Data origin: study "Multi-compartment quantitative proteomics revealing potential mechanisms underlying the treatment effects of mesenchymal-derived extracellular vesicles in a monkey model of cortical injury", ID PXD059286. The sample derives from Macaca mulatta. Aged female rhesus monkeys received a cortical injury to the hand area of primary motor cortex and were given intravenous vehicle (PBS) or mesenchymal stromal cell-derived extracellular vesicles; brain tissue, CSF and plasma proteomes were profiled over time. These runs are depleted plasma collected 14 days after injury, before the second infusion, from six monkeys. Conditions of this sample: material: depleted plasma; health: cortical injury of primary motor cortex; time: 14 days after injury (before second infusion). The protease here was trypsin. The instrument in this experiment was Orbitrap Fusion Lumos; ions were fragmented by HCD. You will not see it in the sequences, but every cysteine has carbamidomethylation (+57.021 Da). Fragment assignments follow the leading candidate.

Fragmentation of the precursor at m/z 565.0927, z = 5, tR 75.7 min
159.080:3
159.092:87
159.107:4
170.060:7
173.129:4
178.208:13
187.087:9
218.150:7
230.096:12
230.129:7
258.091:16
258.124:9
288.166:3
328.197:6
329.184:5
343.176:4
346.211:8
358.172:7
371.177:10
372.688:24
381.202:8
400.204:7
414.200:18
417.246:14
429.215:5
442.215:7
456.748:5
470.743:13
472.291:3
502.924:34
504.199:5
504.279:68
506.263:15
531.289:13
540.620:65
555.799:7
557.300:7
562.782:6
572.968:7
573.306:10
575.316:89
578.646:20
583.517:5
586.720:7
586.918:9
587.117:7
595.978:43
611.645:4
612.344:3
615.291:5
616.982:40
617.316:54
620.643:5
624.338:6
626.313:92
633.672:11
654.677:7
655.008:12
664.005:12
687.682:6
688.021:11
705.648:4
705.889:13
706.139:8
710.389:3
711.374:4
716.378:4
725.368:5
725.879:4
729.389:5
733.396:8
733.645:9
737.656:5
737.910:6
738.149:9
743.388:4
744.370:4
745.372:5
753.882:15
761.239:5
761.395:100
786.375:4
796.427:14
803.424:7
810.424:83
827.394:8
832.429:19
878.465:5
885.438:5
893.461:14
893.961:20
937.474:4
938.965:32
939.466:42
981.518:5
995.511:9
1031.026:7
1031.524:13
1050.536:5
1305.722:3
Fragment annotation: y2+ +AK = 218.15; y3+ +Q = 346.21; y4+ +A = 417.25; y5+ +S = 504.28; y6+ +A = 575.32; y7+ +W = 761.40; y7++ = 381.20; y8+ +A = 832.43; y20+++ = 711.37; b7+ = 827.39; b7++ = 414.20; b8++ +L = 470.74; b9++ +A = 506.26; b10++ +V = 555.80; b13++ +TTH = 725.37; b14++ +G = 753.88; b14+++ = 502.92; b15++ +L = 810.42; b15+++ = 540.62; b16+++ +P = 572.97; b17++ +C = 938.97; b17+++ = 626.31; b18++ +L = 995.51; b18+++ = 664.01; b19++ +A = 1031.03; b19+++ = 687.68; y3-H2O+ = 328.20; y3-NH3+ = 329.18; y6-H2O+ = 557.30; y7-H2O+ = 743.39; y7-NH3+ = 744.37; y7-NH3++ = 372.69; b14-NH3++ = 745.37; internal-PC-CO = 230.10; internal-AW-CO = 230.13; internal-PC = 258.09; internal-AW = 258.12; internal-ASAQ = 358.17; internal-LPC = 371.18; internal-PCLA = 442.22; imm(W) = 159.09; b16+++ M+1 = 573.31; b19+++ M+1 = 688.02; b17++ M+1 = 939.47; b19++ M+1 = 1031.52
Potential peptides:
  GRQYQGHLAVTTHGLPCLAWASAQAK: 99%
Formula: C124H193N39O35S